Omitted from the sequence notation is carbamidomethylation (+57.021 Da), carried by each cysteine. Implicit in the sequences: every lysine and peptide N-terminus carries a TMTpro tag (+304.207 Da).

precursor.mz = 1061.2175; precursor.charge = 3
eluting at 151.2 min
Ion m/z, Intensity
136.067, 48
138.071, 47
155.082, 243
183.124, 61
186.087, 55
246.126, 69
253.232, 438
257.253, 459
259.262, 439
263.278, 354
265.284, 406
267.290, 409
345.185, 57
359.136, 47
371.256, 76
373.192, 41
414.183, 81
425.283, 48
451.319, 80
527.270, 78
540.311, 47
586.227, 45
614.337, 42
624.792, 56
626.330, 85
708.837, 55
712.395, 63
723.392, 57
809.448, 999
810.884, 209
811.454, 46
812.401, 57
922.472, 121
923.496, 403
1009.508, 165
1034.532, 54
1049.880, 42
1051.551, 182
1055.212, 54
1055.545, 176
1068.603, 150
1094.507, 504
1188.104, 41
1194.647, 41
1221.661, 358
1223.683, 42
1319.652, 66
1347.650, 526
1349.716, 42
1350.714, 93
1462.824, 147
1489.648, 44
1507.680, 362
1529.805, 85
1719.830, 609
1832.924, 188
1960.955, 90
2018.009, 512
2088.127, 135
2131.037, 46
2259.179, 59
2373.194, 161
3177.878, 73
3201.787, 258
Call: CTNELGDPGVCLVLQGLQNPTCK [confident, 99%]
Backbone bonds with an ion: 13 of 22
Source protein: Ribonuclease inhibitor (Rnh1, A0A061IDQ0)
Species: Cricetulus griseus
Neutral mass: 3180.631 Da
Peptide ends: one end was not made by the enzyme
Order not fixed by the main ion series: C1-L5, G6-D7, P8-V10, L12-V13, T21-C22
Fragment annotation: y1 at 451.319, y3 at 712.395, y4 at 809.448, y5 at 923.496, y6 at 1051.551, y8 at 1221.661, y9 at 1349.716, y10 at 1462.824, y16 at 2088.127, b5 at 922.472, b7 at 1094.507, b10 at 1347.650, b11 at 1507.680, b13 at 1719.830, b14 at 1832.924, b15 at 1960.955, b16 at 2018.009, b18 at 2259.179, b19 at 2373.194, y6-NH3 at 1034.532, y10-NH3++ at 723.392, b11-H2O at 1489.648, a10 at 1319.652, prec-H2O+++ at 1055.212, prec-NH3+++ at 1055.545, internal-PG at 155.082, internal-QG at 186.087, internal-PTC at 359.136, internal-VCL at 373.192, internal-PGVC at 414.183, internal-PGVCLV at 626.330

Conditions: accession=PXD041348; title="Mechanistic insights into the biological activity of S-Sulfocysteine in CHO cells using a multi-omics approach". Sample organism: Cricetulus griseus. Conditions of this sample: run type: fraction series; strain: CHO-K1 GS; material: cells; extract: tryptic peptides, high pH reversed-phase fraction; fraction: fraction 3. The digesting enzyme was trypsin. These spectra were measured on timsTOF Pro.